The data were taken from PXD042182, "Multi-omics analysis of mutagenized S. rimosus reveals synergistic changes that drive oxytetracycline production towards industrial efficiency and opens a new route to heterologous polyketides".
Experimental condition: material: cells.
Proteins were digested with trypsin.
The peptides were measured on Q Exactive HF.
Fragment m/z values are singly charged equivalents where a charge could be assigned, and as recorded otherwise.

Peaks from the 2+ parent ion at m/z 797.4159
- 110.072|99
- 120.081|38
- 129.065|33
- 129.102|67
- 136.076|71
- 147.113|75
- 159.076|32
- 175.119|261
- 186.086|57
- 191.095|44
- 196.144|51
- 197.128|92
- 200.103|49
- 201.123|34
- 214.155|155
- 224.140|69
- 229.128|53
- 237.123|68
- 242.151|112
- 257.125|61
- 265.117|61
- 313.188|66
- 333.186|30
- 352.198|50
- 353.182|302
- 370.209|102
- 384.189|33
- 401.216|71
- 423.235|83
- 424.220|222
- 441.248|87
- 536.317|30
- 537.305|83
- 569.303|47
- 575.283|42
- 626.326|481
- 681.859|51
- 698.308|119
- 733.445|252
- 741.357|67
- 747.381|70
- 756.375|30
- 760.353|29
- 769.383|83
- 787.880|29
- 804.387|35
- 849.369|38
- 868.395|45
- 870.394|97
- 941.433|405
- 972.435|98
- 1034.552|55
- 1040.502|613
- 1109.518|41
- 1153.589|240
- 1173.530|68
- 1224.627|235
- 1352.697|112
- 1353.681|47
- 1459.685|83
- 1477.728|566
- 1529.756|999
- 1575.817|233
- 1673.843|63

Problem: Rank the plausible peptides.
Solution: QLQAIVAEDGPAPER, probability 0.99

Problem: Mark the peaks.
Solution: 175.119 y1; 200.103 internal-QA; 214.155 a2; 224.140 b2-H2O; 242.151 b2; 313.188 internal-LQA; 352.198 b3-H2O; 353.182 b3-NH3; 370.209 b3; 384.189 y3-NH3; 401.216 y3; 423.235 b4-H2O; 424.220 b4-NH3; 441.248 b4; 536.317 b5-H2O; 537.305 b5-NH3; 569.303 y5; 626.326 y6; 741.357 y7; 870.394 y8; 941.433 y9; 1040.502 y10; 1153.589 y11; 1224.627 y12; 1352.697 y13

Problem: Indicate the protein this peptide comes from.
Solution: Transcriptional regulator BetI (SRIMR7_27635, A0ABY3Z6Z9), residues 69 to 83.

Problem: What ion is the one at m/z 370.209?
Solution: m/z 370.209 represents b3, namely the first 3 residues (QLQ), charge 1+.